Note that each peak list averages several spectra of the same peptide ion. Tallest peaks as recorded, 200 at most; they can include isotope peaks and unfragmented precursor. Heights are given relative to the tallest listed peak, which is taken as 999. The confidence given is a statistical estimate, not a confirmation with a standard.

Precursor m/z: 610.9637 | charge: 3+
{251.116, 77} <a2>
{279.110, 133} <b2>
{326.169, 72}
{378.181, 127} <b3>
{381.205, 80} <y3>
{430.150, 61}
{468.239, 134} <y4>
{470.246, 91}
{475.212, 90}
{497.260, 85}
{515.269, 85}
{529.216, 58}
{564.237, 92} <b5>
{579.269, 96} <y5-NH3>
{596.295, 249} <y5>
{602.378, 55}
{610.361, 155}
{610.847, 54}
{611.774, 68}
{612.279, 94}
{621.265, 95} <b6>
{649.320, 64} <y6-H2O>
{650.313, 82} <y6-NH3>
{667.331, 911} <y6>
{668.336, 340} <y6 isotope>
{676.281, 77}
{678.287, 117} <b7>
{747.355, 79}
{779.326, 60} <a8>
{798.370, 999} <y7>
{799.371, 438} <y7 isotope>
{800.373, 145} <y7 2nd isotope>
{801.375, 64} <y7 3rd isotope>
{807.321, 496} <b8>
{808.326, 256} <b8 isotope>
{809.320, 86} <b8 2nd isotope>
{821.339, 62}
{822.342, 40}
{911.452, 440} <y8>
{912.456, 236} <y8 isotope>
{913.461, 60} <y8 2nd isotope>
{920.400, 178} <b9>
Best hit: MFVADGGELLMAQSYAK
Confidence: 99%
Other candidates: n/a
Mods: none | Chemical formula: C81H127N19O25S2 | Matched intensity: 83% | Bonds covered: 12 of 16 | Order not fixed by the main ion series: M1-F2, A4-D5, Y15-K17

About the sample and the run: Organism of origin: Zea mays. Fragmentation was done with CID.